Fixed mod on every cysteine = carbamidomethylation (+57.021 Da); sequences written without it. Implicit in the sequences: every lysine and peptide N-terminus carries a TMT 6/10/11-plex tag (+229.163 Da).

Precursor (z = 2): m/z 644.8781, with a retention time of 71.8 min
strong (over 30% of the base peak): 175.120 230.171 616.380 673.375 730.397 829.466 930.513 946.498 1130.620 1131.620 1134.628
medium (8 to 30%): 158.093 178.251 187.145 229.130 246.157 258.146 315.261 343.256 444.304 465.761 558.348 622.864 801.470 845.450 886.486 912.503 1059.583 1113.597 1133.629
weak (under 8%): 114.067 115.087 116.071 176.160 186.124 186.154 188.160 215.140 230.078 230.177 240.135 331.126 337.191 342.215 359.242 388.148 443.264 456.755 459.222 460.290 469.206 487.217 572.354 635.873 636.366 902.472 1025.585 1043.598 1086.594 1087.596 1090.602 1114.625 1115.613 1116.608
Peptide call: ITNDGVTIAR, confident, 99%
Modified residues: only the fixed ones
Theoretical neutral mass: 1287.7350 Da
Mass error: +5.2 ppm
Backbone bonds with an ion: 9 of 9
Protein match: Chaperonin GroEL (groEL, B8FNT7)
Species: Desulfitobacterium hafniense
Neutral mass: 1287.742 Da
Termini: one end was not made by the enzyme
Order not fixed by the main ion series: none
Peak identities: y1 (175.12); y2 (246.16); y3 (359.24); y4 (460.29); y6 (616.38); y8 (845.45); y9 (946.50); b1 (343.26); b2 (444.30); b3 (558.35); b4 (673.38); b5 (730.40); b6 (829.47); b7 (930.51); b8 (1043.60); b9 (1114.63); y1-NH3 (158.09); y2-NH3 (229.13); y3-NH3 (342.22); y4-NH3 (443.26); b7-H2O (912.50); b8-H2O (1025.59); a1 (315.26); a6 (801.47); parent-H2O 2+ (635.87); parent-NH3 2+ (636.37); int(TI-CO) (187.15); int(TI) (215.14); int(ND) (230.08); int(GVT-H2O) (240.14); int(GVT) (258.15); int(TND) (331.13); int(TNDG) (388.15); cleaved tag (230.17)

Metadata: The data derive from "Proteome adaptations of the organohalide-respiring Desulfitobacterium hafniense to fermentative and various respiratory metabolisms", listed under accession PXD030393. Species of origin: Desulfitobacterium hafniense DCB-2. Recorded for this sample: strain: DCB-2; material: cells; extract: OFF-Gel peptide fraction; fraction: 04. Enzyme used for proteolysis: trypsin. The peptide ions were fragmented by HCD; the mass spectrometer was Orbitrap Fusion Lumos.